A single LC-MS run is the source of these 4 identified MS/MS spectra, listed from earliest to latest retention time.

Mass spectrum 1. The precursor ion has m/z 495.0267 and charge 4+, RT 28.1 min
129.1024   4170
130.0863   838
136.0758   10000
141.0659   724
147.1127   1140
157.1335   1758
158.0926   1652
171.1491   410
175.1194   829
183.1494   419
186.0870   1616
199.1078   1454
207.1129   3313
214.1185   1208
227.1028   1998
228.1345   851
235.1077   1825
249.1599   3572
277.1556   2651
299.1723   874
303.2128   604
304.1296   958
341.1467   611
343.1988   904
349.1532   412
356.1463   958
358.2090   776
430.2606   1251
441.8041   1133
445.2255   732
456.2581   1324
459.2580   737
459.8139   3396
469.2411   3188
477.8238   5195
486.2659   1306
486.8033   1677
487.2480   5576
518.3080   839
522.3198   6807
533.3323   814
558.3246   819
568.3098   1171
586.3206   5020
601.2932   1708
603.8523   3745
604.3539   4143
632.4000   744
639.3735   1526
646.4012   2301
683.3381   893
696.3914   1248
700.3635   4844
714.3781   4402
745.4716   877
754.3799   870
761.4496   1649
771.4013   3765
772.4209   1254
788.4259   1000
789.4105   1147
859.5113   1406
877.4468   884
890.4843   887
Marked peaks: y1 +K = 147.11; y2 +R = 303.21; y5 +SQK = 646.40; y6 +V = 745.47; y6³⁺ = 249.16; y7 +N = 859.51; y7²⁺ = 430.26; y8²⁺ +I = 486.80; y9²⁺ +A = 522.32; y10²⁺ +Y = 603.85; y11²⁺ +A = 639.37; y12²⁺ +N = 696.39; b3 +KVD = 343.20; b5 +GS = 487.25; b6 +V = 586.32; b7 +N = 700.36; b8 +A = 771.40; y1-H2O = 129.10; y1-NH3 = 130.09; b5-H2O = 469.24; b6-H2O = 568.31; b7-NH3 = 683.34; b8-NH3 = 754.38; a5 = 459.26; a6 = 558.32; internal NA-CO = 158.09; internal NA = 186.09; internal AY-CO = 207.11; internal VN = 214.12; internal IN = 228.13; internal AY = 235.11; internal AIN = 299.17; internal NAY = 349.15; immonium Y = 136.08; y10²⁺ isotope = 604.35
Top candidate: KVDGSVNAYAINVSQKRK
Confidence: 0.99
Other candidates: -
Molecular formula: C85H145N27O27; Protein match: U4/U6.U5 small nuclear ribonucleoprotein 27 kDa protein (SNRNP27, Q8WVK2); Position in protein: 119-136

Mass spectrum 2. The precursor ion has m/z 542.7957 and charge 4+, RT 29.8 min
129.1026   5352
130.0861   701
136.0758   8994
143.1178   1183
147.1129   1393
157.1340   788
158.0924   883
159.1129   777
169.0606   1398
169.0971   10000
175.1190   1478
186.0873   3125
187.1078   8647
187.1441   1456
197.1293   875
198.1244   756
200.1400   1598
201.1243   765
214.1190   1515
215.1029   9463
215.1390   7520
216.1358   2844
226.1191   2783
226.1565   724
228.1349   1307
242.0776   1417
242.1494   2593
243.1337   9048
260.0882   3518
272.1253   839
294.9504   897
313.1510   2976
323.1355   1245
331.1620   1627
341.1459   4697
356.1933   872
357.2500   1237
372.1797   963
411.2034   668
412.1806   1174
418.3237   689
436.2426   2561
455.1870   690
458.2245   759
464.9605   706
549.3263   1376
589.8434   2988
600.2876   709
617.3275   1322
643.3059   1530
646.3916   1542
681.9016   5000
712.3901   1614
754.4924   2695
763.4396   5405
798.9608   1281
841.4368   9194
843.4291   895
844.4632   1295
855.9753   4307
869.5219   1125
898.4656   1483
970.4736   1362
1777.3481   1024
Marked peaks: y1 +R = 175.12; y9²⁺ = 589.84; y10²⁺ +I = 646.39; y11²⁺ +A = 681.90; y12²⁺ +Y = 763.44; y13²⁺ +A = 798.96; y14²⁺ +N = 855.98; b2 +VD = 215.10; b3 +G = 272.13; b5 +SV = 458.22; b7 +NA = 643.31; y1-NH3 = 158.09; b4-H2O = 341.15; b16-NH3²⁺ = 843.43; a2 = 187.11; internal DGS-H2O = 242.08; internal DGS = 260.09; immonium Y = 136.08
Top candidate: VDGSVNAYAINVSQKRKYR
Confidence: 0.99
Other candidates: -
Molecular formula: C94H154N30O29; Protein match: U4/U6.U5 small nuclear ribonucleoprotein 27 kDa protein (SNRNP27, Q8WVK2); Position in protein: 120-138

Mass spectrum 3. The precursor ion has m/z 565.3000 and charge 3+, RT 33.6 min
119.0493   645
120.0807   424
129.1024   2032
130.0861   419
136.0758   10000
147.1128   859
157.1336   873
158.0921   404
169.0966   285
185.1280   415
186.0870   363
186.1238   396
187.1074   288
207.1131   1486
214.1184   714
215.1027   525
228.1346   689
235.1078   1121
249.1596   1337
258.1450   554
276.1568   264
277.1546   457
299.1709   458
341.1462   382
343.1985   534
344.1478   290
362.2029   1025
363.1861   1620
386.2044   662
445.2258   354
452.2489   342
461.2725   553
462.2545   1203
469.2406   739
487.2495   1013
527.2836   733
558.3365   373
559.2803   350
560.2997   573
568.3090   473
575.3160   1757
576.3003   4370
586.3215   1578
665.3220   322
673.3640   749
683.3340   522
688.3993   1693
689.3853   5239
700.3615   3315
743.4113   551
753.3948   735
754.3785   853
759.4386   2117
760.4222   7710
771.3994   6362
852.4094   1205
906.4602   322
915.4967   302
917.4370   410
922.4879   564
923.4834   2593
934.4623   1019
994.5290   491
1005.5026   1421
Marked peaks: y1 +K = 147.11; y2 +Q(+0.98) = 276.16; y3 +S = 363.19; y4 +V = 462.25; y5 +N = 576.30; y6 +I = 689.39; y7 +A = 760.42; y8 +Y = 923.48; y9 +A = 994.53; b3 +KVD = 343.20; b5 +GS = 487.25; b6 +V = 586.32; b7 +N = 700.36; b8 +A = 771.40; b8²⁺ = 386.20; b9 +Y = 934.46; b10 +A = 1005.50; y1-H2O = 129.10; y1-NH3 = 130.09; y2-H2O = 258.15; y4-NH3 = 445.23; y5-NH3 = 559.28; y8-NH3 = 906.46; b5-H2O = 469.24; b6-H2O = 568.31; b7-NH3 = 683.33; b8-H2O = 753.39; b8-NH3 = 754.38; b9-NH3 = 917.44; a8 = 743.41; internal AI-CO = 157.13; internal NA-CO = 158.09; internal SV-H2O = 169.10; internal AI = 185.13; internal NA = 186.09; internal VN-CO = 186.12; internal SV = 187.11; internal AY-CO = 207.11; internal VN = 214.12; internal VD = 215.10; internal IN = 228.13; internal AY = 235.11; internal AIN = 299.17; immonium Y = 136.08
Top candidate: KVDGSVNAYAINVSQ(+0.98)K
Confidence: 0.95
Other candidates: -
Molecular formula: C73H120N20O26; Protein match: U4/U6.U5 small nuclear ribonucleoprotein 27 kDa protein (SNRNP27, Q8WVK2); Position in protein: 119-134

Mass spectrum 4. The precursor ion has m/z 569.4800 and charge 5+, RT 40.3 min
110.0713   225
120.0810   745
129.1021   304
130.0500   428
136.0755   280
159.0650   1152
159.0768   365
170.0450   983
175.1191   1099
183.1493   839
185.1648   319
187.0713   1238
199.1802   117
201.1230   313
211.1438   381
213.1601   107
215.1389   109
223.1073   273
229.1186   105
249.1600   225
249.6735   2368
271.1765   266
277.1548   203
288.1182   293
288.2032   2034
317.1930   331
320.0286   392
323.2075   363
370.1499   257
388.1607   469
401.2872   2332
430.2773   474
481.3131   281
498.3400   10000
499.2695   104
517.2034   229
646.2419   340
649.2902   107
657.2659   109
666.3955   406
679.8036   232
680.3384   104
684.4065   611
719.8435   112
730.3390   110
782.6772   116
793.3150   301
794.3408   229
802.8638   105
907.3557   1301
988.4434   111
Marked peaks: y1 +R = 175.12; y2 +I = 288.20; y3 +L = 401.29; y4 +P = 498.34; y4²⁺ = 249.67; y6 +GE = 684.41; b3 +SYH = 388.16; b4 +E = 517.20; b5 +E = 646.24; b6 +F = 793.32; b7 +N = 907.36; b11²⁺ = 679.80; y2-NH3 = 271.18; y4-NH3 = 481.31; y6-H2O = 666.40; b3-H2O = 370.15; a2 = 223.11; internal TG = 159.08; internal PL-CO = 183.15; internal GE = 187.07; internal DI-CO = 201.12; internal PL = 211.14; internal IT = 215.14; internal DI = 229.12; internal TGE = 288.12; internal PPK = 323.21; immonium H = 110.07; immonium F = 120.08; immonium Y = 136.08
Top candidate: SYHEEFNPPKEPMKDDITGEPLIR isolated at M+1
Confidence: 0.90
Other candidates: -
Molecular formula: C126H192N32O41S; Protein match: Adenylate kinase 2, mitochondrial (AK2, P54819); Position in protein: 151-174

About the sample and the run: Source organism: Homo sapiens. Proteins were cut into peptides with trypsin. Fragmentation | HCD.